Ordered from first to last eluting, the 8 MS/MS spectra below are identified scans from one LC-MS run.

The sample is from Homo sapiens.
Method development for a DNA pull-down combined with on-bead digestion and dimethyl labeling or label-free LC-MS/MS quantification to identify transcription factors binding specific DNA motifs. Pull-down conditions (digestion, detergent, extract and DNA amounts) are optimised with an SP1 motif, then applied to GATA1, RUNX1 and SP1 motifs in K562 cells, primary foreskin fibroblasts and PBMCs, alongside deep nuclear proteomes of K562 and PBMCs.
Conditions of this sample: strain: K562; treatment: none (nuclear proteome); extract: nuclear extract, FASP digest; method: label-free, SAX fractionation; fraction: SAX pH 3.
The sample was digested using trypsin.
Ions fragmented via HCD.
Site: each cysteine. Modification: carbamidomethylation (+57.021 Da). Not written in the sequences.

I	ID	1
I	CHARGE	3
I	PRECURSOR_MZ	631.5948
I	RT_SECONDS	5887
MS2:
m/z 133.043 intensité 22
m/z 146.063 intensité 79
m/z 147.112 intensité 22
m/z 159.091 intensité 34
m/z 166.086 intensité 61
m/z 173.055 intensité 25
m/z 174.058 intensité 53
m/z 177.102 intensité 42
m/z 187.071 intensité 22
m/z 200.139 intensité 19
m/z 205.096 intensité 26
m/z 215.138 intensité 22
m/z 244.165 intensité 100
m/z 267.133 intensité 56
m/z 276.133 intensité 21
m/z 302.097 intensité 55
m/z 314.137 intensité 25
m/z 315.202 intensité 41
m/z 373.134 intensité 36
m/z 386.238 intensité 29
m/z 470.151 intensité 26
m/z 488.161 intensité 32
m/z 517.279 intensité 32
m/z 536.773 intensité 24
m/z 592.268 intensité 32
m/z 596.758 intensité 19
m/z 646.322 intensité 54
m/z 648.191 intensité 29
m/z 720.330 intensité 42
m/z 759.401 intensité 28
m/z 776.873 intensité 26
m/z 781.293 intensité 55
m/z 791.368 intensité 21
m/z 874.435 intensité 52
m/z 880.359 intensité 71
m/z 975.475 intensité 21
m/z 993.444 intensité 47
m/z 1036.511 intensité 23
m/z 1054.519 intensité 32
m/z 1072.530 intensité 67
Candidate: [+43.0058]-MNGEADCPTDLEMAAPK (0.90)
Mods: carbamylation on the N-terminus
Molecular formula: C75H121N21O30S3
Residues whose order the peaks leave open: M1-C7
Peak labels: 244.165 = y_2; 1072.530 = y_10; 646.322 = y_6; 874.435 = y_8; 315.202 = y_3; 373.134 = internal-GEAD; 517.279 = y_5; 1054.519 = y_10-H2O; 386.238 = y_4; 759.401 = y_7; 536.773 = y_10^2+; 133.043 = Imm-C(cam); 147.112 = y_1; 975.475 = y_9

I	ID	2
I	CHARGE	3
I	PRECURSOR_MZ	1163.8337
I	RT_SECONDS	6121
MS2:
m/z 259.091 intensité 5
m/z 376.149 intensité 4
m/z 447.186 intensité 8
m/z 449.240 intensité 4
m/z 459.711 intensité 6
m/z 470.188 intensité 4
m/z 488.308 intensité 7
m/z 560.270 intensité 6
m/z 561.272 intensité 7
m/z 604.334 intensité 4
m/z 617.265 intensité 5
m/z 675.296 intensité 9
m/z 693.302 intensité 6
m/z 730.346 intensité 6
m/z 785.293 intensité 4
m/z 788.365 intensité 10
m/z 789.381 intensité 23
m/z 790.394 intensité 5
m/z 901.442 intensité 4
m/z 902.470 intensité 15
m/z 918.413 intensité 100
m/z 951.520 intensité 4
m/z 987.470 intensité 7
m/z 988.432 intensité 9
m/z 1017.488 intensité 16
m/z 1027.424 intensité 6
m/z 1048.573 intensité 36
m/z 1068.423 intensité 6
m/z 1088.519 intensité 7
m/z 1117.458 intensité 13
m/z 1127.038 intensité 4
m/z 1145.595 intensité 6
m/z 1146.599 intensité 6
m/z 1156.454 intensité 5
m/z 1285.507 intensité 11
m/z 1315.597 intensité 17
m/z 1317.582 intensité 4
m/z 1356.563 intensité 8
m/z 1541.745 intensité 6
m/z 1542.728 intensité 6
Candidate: GMVAEEIEEEPAAGDDEELEEEAVPQDESSQK (0.90)
Mods: none
Molecular formula: C142H221N35O65S
Residues whose order the peaks leave open: G1-E6, P11-E22, P25-Q26, D27-E28, S29-K32
Peak labels: 918.413 = y_8; 1017.488 = y_9; 1117.458 = b_10; 988.432 = b_9; 675.296 = y_6-H2O; 1088.519 = y_10; 459.711 = y_8^2+; 560.270 = y_5-H2O; 693.302 = y_6; 730.346 = b_7; 259.091 = internal-EE; 617.265 = b_6; 470.188 = internal-PQDE; 449.240 = y_4

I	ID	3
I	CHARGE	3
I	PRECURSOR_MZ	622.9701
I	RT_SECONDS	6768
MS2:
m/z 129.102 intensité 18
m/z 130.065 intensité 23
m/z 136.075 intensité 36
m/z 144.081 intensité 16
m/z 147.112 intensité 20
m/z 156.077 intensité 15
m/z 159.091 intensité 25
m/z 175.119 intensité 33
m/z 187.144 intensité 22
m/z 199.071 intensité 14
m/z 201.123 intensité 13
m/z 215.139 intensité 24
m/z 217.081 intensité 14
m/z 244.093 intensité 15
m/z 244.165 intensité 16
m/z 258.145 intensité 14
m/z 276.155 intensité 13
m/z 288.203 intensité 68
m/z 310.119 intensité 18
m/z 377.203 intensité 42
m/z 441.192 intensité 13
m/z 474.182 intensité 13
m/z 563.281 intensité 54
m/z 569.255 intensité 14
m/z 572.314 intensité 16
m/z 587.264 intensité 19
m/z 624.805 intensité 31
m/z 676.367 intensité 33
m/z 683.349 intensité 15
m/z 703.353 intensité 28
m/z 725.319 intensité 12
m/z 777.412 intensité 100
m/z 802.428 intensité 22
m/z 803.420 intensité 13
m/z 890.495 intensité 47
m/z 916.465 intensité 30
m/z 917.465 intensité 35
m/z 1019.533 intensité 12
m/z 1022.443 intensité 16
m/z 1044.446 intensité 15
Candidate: QDETLSSSEITLWTEK (0.99)
Mods: none
Molecular formula: C80H127N19O32
Residues whose order the peaks leave open: Q1-D2, E3-T4
Peak labels: 777.412 = y_6; 563.281 = y_4; 890.495 = y_7; 377.203 = y_3; 676.367 = y_5; 159.091 = Imm-W; 215.139 = internal-TL; 187.144 = internal-TL-CO; 147.112 = y_1; 587.264 = b_5; 129.102 = y_1-H2O; 244.093 = b_2; 199.071 = internal-SE-H2O; 258.145 = y_2-H2O; 217.081 = internal-SE; 569.255 = b_5-H2O; 276.155 = y_2; 201.123 = internal-LS; 474.182 = b_4; 1019.533 = y_8

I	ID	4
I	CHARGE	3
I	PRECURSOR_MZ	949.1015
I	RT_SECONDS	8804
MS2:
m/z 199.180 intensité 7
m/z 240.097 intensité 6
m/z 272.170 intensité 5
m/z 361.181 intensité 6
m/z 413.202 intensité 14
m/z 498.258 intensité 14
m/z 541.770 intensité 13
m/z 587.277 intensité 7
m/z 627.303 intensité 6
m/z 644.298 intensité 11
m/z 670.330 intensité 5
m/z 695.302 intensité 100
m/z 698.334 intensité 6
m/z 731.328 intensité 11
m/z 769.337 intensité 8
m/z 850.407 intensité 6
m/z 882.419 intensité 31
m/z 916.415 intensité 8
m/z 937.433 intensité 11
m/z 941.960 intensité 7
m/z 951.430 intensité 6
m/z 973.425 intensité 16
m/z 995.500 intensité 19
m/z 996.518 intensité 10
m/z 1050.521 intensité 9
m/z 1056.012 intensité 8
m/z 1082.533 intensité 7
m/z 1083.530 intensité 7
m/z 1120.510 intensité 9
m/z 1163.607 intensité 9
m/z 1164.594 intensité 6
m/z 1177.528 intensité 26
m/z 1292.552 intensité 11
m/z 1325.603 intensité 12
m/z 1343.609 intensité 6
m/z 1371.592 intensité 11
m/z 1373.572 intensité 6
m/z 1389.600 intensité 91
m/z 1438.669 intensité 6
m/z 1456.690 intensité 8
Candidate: SPLDPDSGLLSCTLPN[+0.9840]GFGGQSGPEGER (0.98)
Mods: deamidation on N16
Molecular formula: C119H185N33O46S
Residues whose order the peaks leave open: S1-D4, P5-G8, C12-T13, G17-F18, G20-Q21, P24-E25, G26-R28
Peak labels: 695.302 = y_14^2+; 1389.600 = y_14; 882.419 = b_9; 1177.528 = y_12; 995.500 = b_10; 973.425 = y_10; 413.202 = b_4; 1325.603 = b_13-H2O; 731.328 = y_7; 1371.592 = y_14-H2O; 1292.552 = y_13; 644.298 = y_6; 769.337 = b_8; 1456.690 = b_14; 916.415 = y_9; 1083.530 = b_11 13C; 1082.533 = b_11; 587.277 = y_5; 1343.609 = b_13; 361.181 = y_3; 1438.669 = b_14-H2O

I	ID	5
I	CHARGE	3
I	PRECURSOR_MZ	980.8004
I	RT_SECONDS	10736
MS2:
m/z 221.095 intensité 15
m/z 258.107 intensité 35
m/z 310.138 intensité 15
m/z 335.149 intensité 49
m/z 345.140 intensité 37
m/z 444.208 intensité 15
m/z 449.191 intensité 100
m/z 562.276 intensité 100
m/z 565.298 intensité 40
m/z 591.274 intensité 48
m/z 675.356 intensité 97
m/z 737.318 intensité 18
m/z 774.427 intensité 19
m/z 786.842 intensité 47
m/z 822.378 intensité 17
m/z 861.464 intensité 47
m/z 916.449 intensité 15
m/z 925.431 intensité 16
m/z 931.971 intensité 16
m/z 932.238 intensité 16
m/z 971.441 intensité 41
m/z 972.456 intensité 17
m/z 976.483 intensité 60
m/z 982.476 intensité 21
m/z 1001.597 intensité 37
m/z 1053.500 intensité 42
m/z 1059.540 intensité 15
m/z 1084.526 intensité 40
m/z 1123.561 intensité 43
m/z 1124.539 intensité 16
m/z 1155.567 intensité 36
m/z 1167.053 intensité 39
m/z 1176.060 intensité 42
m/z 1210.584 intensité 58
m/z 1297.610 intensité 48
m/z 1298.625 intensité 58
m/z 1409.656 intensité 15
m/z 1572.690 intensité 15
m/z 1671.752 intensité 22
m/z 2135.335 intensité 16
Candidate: VFSQEPPDALALSCQSSFDSVILNCR (0.99)
Mods: only the fixed ones
Molecular formula: C126H198N34O43S2
Residues whose order the peaks leave open: V1-E5, P6-A9, L12-Q15, C25-R26
Peak labels: 562.276 = y_4; 449.191 = y_3; 675.356 = y_5; 976.483 = y_8; 1210.584 = y_10; 335.149 = y_2; 1297.610 = y_11; 591.274 = b_5; 861.464 = y_7; 1123.561 = y_9; 971.441 = b_9; 565.298 = internal-PPDALA; 1084.526 = b_10; 1167.053 = y_21-NH3^2+; 345.140 = internal-SQE; 1155.567 = b_11; 258.107 = internal-QE; 774.427 = y_6; 310.138 = internal-PPD

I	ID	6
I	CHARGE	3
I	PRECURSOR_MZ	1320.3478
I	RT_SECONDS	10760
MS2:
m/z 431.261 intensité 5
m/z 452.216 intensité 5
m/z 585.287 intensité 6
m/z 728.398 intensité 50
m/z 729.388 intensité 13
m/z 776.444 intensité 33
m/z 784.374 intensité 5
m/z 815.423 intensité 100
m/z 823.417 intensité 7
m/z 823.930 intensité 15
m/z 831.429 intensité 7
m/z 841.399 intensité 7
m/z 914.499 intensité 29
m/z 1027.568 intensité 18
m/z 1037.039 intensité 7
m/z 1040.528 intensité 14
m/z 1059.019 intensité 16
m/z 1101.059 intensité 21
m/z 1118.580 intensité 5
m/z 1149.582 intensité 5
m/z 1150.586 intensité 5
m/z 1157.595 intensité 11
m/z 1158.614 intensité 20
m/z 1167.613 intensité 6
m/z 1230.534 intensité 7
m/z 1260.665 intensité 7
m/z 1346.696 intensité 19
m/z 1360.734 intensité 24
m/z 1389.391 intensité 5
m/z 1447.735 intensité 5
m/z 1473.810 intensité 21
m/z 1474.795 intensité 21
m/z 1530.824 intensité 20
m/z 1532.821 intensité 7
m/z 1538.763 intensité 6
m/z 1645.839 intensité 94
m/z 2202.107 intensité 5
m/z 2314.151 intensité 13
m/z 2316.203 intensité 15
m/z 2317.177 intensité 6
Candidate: IQHVGLQPSASLELGPSLDEEIPTTSTMLVSPAEGQVK (0.90)
Mods: none
Molecular formula: C172H284N44O60S
Residues whose order the peaks leave open: I1-Q7, P8-S11, L12-E13, P16-E21, P23-T24, S26-T27, P32-E34, G35-K38
Peak labels: 815.423 = y_8; 1645.839 = y_16; 728.398 = y_7; 776.444 = b_7; 914.499 = y_9; 1360.734 = b_13; 1473.810 = b_14; 1101.059 = b_21^2+; 1158.614 = y_11; 1530.824 = b_15; 1346.696 = y_13; 1027.568 = y_10; 2314.151 = b_22; 1157.595 = b_22^2+; 823.417 = y_16^2+; 585.287 = internal-PSASLE; 1447.735 = y_14; 431.261 = y_4; 1118.580 = b_11

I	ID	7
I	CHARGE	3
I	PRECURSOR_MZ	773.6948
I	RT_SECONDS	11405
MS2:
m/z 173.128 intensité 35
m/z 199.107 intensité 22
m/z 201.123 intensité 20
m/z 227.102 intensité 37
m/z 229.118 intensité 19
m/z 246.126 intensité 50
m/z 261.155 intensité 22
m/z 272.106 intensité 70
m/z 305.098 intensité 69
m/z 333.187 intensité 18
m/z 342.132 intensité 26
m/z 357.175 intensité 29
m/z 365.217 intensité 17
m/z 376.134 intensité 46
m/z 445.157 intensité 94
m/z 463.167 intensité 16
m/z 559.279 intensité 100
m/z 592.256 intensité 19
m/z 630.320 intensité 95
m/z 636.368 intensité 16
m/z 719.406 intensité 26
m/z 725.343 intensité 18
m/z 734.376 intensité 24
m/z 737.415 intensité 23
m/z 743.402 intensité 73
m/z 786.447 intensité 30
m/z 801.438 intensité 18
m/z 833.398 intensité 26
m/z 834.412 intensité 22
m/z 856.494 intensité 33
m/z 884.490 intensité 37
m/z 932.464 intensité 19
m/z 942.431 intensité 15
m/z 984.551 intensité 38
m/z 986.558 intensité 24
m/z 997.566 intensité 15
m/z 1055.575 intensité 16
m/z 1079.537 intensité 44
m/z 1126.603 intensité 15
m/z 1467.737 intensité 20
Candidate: [+42.0106]-MMASYPEPEDAAGALLAPETGR (0.99)
Mods: acetylation on the N-terminus
Molecular formula: C99H155N25O35S2
Residues whose order the peaks leave open: M1-M2, Y5-E7, P8-D10, G13-A14, P18-E19, T20-R22
Peak labels: 559.279 = y_5; 630.320 = y_6; 445.157 = b_4-H2O; 743.402 = y_7; 305.098 = b_2; 376.134 = b_3; 984.551 = y_10; 227.102 = internal-PE; 856.494 = y_8; 734.376 = y_15^2+; 199.107 = internal-PE-CO; 1467.737 = y_15; 333.187 = y_3; 463.167 = b_4; 1055.575 = y_11; 1126.603 = y_12

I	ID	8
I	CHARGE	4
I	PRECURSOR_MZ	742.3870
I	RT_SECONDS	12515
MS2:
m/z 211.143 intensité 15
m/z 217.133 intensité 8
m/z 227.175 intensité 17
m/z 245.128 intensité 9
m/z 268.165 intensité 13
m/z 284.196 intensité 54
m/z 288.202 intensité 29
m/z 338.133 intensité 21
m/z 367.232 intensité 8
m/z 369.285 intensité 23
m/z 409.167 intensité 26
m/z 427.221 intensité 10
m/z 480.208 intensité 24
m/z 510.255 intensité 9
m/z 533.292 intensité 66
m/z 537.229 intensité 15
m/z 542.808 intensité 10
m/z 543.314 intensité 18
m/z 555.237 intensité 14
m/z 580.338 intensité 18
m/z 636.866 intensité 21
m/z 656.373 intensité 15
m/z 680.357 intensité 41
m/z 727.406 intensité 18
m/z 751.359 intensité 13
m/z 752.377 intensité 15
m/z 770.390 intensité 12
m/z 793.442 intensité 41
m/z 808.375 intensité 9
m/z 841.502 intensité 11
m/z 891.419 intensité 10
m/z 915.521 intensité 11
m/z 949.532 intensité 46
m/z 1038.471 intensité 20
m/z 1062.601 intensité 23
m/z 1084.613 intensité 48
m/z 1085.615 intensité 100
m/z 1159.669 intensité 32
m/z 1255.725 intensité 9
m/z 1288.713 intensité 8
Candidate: EPEAAGPVGTEPTVETLEPLGVLFPSTTK (0.90)
Mods: none
Molecular formula: C133H212N30O46
Residues whose order the peaks leave open: E1-G6, P7-V8, T10-E11, P12-L17, P19-L20, G21-V22, P25-K29
Peak labels: 533.292 = y_5; 949.532 = y_9; 680.357 = y_6; 793.442 = y_7; 1159.669 = y_11; 409.167 = b_4-H2O; 480.208 = b_5-H2O; 338.133 = b_3-H2O; 1038.471 = b_11; 580.338 = y_11^2+; 211.143 = internal-PL; 537.229 = b_6-H2O; 555.237 = b_6; 268.165 = internal-PLG; 751.359 = b_8; 427.221 = internal-EPTV; 891.419 = b_10-H2O; 245.128 = internal-FP; 808.375 = b_9; 217.133 = internal-FP-CO; 367.232 = internal-PLGV; 1288.713 = y_12